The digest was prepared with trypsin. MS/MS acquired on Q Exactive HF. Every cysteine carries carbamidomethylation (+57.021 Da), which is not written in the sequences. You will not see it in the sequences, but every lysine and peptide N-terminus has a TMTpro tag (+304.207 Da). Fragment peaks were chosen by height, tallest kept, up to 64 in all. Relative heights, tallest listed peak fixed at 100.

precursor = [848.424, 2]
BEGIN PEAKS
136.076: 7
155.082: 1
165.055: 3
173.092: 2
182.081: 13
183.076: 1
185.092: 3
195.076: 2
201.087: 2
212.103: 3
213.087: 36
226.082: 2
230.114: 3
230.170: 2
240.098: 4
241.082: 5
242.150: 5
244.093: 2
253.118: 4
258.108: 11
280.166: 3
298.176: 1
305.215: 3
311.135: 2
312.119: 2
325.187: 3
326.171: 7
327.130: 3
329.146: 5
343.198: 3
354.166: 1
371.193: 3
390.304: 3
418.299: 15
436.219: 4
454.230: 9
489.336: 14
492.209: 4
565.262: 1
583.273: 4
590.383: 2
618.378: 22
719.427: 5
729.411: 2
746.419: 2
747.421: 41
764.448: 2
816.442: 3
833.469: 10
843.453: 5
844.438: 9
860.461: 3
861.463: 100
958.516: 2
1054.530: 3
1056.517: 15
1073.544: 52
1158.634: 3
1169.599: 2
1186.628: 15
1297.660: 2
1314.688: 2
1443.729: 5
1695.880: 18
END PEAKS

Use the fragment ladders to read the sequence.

Precursor m/z 848.424, charge 2+, neutral mass 1694.833 Da.

From a start of one proton (1.007), the b ions read from the N-terminal end:
b1 418.299: +417.292 = L/I with the terminal +304.21
b2 489.336: +71.037 = A
b3 618.378: +129.042 = E
b4 747.421: +129.043 = E
b5 861.463: +114.042 = N
b6 958.516: +97.053 = P
b7 1073.544: +115.028 = D
b8 1186.628: +113.084 = L/I
b9 1314.688: +128.060 = Q
b10 1443.729: +129.041 = E
Subtracting water and the last b ion from MH+: 234.10 = a gap that may be A + Y, or F + S, or H + P (this step gives no order)

Reading, N- to C-terminus: LAEENPDLQE<gap 234.10> (unresolved stretches are given as masses). Read L as L or I.

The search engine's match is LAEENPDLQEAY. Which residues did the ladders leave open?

AY accounts for the 234.10 gap (calc. 234.100).
Calculated mass 1694.832 Da; observed 1694.833 Da.

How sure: 99%
Peak labels: 136.076 = imm. Y, 173.092 = int. AE-CO, 182.081 = y1, 183.076 = int. AE-H2O, 185.092 = int. PD-CO, 201.087 = int. AE, 212.103 = int. NP, 213.087 = int. PD, 226.082 = int. EN-H2O, 230.114 = int. QE-CO, 240.098 = int. QE-H2O, 242.150 = int. LQ, 244.093 = int. EN, 253.118 = y2, 258.108 = int. QE, 305.215 = intact tag, 311.135 = int. QEA-H2O, 326.171 = int. PDL, 327.130 = int. NPD, 329.146 = int. QEA, 371.193 = int. LQE, 390.304 = a1, 418.299 = b1, 454.230 = int. PDLQ, 489.336 = b2, 492.209 = y4-H2O, 583.273 = int. PDLQE, 590.383 = a3, 618.378 = b3, 719.427 = a4, 729.411 = b4-H2O, 747.421 = b4, 833.469 = a5, 843.453 = b5-H2O, 844.438 = b5-NH3, 861.463 = b5, 958.516 = b6, 1056.517 = b7-NH3, 1073.544 = b7, 1158.634 = a8, 1169.599 = b8-NH3, 1186.628 = b8, 1297.660 = b9-NH3, 1314.688 = b9, 1443.729 = b10